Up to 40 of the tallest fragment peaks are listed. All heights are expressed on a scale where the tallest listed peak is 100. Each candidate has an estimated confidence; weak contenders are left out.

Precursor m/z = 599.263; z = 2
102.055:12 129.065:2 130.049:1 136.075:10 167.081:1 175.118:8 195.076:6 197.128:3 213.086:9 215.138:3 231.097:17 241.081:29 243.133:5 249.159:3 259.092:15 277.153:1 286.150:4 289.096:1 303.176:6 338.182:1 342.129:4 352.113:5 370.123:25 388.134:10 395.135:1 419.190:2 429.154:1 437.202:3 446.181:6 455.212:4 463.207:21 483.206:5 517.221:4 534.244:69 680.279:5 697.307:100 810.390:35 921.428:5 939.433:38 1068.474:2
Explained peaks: y1 +R = 175.12, y2 +Q = 303.18, y3 +C(+57.02) = 463.21, y4 +A = 534.24, y5 +Y = 697.31, y6 +L = 810.39, y7 +E = 939.43, y8 +E = 1068.47, b2 +EE = 259.09, b3 +E = 388.13, y2-NH3 = 286.15, y3-NH3 = 446.18, y4-NH3 = 517.22, y5-NH3 = 680.28, y7-H2O = 921.43, b2-H2O = 241.08, b3-H2O = 370.12, b4-H2O = 483.21, a1 = 102.06, a2 = 231.10, int(EL-CO) = 215.14, int(EL) = 243.13, int(LY-CO) = 249.16, int(LY) = 277.15, int(C(+57.02)Q) = 289.10, int(YAC(+57.02)) = 395.14, Imm-Y = 136.08
Matches: {"EEELYAC(+57.02)QR": "99%"}
Modified residues: carbamidomethylation on C7
Elemental formula: C49H76N14O19S
Calculated mass: 1196.5132 Da
Share of listed intensity explained: 91%
Measured neutral mass: 1196.511 Da

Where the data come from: Proteins were cut into peptides with trypsin. Data were collected on Orbitrap Fusion Lumos.